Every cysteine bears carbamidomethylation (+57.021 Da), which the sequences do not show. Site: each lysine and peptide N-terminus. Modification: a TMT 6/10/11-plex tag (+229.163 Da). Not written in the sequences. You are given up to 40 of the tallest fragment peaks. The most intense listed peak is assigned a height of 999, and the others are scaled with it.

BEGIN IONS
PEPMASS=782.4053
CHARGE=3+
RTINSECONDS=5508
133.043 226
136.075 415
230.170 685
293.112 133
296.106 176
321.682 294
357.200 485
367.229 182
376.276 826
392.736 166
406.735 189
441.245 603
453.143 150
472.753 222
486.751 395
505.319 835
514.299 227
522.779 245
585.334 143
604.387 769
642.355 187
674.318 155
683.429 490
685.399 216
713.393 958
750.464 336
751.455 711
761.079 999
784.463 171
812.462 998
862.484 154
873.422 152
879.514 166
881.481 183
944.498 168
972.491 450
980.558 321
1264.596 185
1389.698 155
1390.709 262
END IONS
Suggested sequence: HFAGAVCYETTQFVEK - 99%
PTMs: only the fixed ones
Formula: C101[13C]8H163N23[15N]2O30S
Calculated monoisotopic mass: 2344.1927 Da
Mass error: +0.6 ppm
Share of listed intensity explained: 73%
Backbone bonds with an ion: 14 of 15
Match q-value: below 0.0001
Protein match: Unconventional myosin-VI (MYO6, A0ABI7XDY8)
Protein positions: 581-596
Species: Felis catus
Peak identities: 133.043 is immonium C(cam); 136.075 is immonium Y; 230.170 is cleaved tag; 293.112 is YE internal; 321.682 is b4^2; 357.200 is b5^2; 367.229 is b1; 376.276 is y1; 406.735 is b6^2; 453.143 is CYE internal; 486.751 is b7^2; 505.319 is y2; 514.299 is b2; 585.334 is b3; 604.387 is y3; 642.355 is b4; 674.318 is b10-H2O^2; 685.399 is a5; 713.393 is b5; 751.455 is y4; 784.463 is a6; 812.462 is b6; 862.484 is y5-NH3; 879.514 is y5; 944.498 is a7; 972.491 is b7; 980.558 is y6; 1264.596 is b9

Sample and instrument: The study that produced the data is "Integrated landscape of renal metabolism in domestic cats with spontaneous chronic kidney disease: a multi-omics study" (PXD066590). Organism(s): Felis catus. The protease used was trypsin. Instrument | Orbitrap Fusion Lumos.